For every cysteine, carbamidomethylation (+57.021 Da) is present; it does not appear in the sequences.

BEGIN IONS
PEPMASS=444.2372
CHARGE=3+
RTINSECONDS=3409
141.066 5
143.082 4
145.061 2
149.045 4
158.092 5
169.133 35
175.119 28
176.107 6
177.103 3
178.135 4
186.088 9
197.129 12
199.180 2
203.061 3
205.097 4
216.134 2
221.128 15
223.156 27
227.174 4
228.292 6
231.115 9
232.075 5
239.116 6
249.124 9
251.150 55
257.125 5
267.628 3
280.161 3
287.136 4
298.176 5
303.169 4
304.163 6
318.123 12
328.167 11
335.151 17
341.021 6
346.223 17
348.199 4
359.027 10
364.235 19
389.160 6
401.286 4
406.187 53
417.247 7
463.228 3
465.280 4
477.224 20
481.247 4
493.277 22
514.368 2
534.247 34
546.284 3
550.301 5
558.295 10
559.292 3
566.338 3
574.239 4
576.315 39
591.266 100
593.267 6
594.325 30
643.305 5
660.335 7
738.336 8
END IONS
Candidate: GASKDVLNEIER, 0.90
Chemical formula: C55H95N17O21
Theoretical neutral mass: 1329.6888 Da
Bonds covered: 6 of 11
Source protein: T-complex protein 1 subunit gamma (101744569, A0A8R1WM51)
Residues: 379-390
Organism: Bombyx mori
Precursor neutral mass: 1329.690 Da
Order taken from the database: G1-V6
Labelled peaks:
| m/z | ion |
|---|---|
| 158.092 | y1-NH3 |
| 175.119 | y1 |
| 287.136 | y2-NH3 |
| 304.163 | y2 |
| 417.247 | y3 |
| 546.284 | y4 |
| 558.295 | b6 |
| 643.305 | y5-NH3 |
| 660.335 | y5 |
Another precursor seems to contribute: HLIETFGGAACR (3+, m/z 444.56): b2 251.150, y2 335.151, b3 364.235, y3 406.187, y4 477.224, b4 493.277, y5 534.247, y6 591.266, b5 594.325, y7 738.336

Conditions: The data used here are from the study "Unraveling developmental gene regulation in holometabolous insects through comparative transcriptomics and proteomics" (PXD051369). Source organism: Bombyx mori. Sample conditions: material: whole animal; time: egg, freshly laid (white); stage: egg. Digestion was done with trypsin. Mass spectrometer Orbitrap Exploris 480, fragmentation HCD.